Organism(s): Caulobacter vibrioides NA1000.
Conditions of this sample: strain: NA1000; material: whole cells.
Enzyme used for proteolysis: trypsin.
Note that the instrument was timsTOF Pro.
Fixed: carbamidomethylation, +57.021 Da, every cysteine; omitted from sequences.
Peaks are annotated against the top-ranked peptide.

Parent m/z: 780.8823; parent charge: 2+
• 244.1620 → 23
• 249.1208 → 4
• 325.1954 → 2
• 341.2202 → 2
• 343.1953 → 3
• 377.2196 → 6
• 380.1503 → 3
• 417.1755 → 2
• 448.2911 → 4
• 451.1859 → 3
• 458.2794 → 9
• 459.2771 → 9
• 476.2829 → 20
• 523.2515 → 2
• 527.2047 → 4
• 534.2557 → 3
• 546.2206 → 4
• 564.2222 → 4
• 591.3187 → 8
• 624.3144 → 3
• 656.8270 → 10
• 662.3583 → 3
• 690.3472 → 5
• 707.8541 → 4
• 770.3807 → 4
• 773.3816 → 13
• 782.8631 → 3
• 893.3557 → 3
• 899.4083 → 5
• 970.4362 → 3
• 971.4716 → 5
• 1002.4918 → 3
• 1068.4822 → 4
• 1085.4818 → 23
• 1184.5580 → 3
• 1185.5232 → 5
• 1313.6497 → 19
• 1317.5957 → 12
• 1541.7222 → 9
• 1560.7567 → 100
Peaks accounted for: y2 (244.16); y6 (770.38); y7 (899.41); y8 (970.44); y9 (1085.48); y10 (1184.56); y11^2+ (656.83); b2 (249.12); b3 (377.22); b4 (476.28); b5 (591.32); b6 (662.36); b11 (1317.60); b4-H2O (458.28); b7-H2O (773.38); b10-NH3 (1185.52); a4 (448.29); p (1560.76)
Potential peptides:
  FTKVDAEFTYDPK (prob. 0.99)
Formula: C73H105N15O23; Monoisotopic mass: 1559.7508 Da; Error: -0.5 ppm; Matched intensity: 72%; Backbone bonds with an ion: 7 of 12; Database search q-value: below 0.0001; Species: Caulobacter vibrioides; Observed mass: 1559.750 Da; Order taken from the database: F1-T2, F8-D11, P12-K13